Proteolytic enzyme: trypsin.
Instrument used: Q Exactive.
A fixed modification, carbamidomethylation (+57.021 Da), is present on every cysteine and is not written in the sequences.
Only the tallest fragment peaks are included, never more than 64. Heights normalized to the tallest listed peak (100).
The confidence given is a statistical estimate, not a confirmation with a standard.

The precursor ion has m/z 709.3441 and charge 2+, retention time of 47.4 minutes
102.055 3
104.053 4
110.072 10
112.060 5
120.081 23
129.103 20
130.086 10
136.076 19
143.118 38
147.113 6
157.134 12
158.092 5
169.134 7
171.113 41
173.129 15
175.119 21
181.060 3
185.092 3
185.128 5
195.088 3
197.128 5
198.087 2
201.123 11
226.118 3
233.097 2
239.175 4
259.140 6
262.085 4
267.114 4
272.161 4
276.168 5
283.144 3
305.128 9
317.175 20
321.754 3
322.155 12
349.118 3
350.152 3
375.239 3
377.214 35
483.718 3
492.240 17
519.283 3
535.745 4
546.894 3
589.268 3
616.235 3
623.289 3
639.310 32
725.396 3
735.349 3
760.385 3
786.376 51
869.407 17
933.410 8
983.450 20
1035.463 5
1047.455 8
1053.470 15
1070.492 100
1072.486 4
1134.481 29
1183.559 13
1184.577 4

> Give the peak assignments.
175.119 = y1, 276.168 = y2, 377.214 = y3, 492.240 = y4, 639.310 = y5, 786.376 = y6, 933.410 = y7, 1047.455 = y8, 1134.481 = y9, 171.113 = b2, 158.092 = y1-NH3, 259.140 = y2-NH3, 1070.492 = y9-CH4SO, 143.118 = a2, 157.134 = int. AI-CO, 173.129 = int. IS-CO, 185.128 = int. AI, 201.123 = int. IS, 262.085 = int. NM(ox), 272.161 = int. AIS, 349.118 = int. SNM(ox), 104.053 = Imm-M, 120.081 = Imm-F

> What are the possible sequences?
#1 VAISNM(ox)FFDTTR - 0.99

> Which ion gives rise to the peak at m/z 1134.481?
The ion y9 gives the peak at m/z 1134.481; it corresponds to the last 9 residues (SNMFFDTTR), charge 1+.